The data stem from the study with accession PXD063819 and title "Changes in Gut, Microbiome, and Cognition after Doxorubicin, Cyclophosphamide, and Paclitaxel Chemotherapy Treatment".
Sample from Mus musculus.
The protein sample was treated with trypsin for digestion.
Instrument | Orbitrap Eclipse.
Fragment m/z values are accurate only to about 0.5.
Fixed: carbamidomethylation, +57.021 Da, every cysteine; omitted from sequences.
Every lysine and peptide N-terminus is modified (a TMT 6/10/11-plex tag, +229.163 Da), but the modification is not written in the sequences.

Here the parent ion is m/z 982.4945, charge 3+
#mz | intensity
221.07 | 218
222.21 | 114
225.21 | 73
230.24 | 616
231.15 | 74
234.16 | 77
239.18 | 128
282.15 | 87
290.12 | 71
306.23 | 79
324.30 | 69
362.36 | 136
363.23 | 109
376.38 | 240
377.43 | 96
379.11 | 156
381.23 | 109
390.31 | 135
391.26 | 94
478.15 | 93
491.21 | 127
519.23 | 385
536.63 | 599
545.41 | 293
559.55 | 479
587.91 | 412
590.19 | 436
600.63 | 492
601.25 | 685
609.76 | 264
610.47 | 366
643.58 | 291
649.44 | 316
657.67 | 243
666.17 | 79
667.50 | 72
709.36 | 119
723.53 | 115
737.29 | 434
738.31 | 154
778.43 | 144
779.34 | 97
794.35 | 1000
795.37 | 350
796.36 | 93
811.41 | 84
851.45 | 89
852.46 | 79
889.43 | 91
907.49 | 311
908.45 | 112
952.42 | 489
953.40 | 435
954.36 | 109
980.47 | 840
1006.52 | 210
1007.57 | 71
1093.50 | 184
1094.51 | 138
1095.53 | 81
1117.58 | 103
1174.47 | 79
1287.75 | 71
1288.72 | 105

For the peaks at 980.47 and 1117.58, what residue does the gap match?
Peak-to-peak difference 137.11; matches histidine (H), residue mass 137.06.

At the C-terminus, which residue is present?
K = lysine.

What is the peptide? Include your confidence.
CEAFGWHTIIVDGHSVEELCK, confident

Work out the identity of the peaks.
y1 = 376.38, y3 = 649.44, y4 = 778.43, y5 = 907.49, y6 = 1006.52, y7 = 1093.50, y9 = 1287.75, y14^3+ = 610.47, b2 = 519.23, b3 = 590.19, b4 = 737.29, b5 = 794.35, b6 = 980.47, b7 = 1117.58, b7^2+ = 559.55, b8^2+ = 609.76, b9^2+ = 666.17, y5-H2O = 889.43, a2 = 491.21, a4 = 709.36, a6 = 952.42, b4 13C = 738.31, b5 13C = 795.37, y5 13C = 908.45, y6 13C = 1007.57, y7 13C = 1094.51

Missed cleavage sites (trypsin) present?
No, none.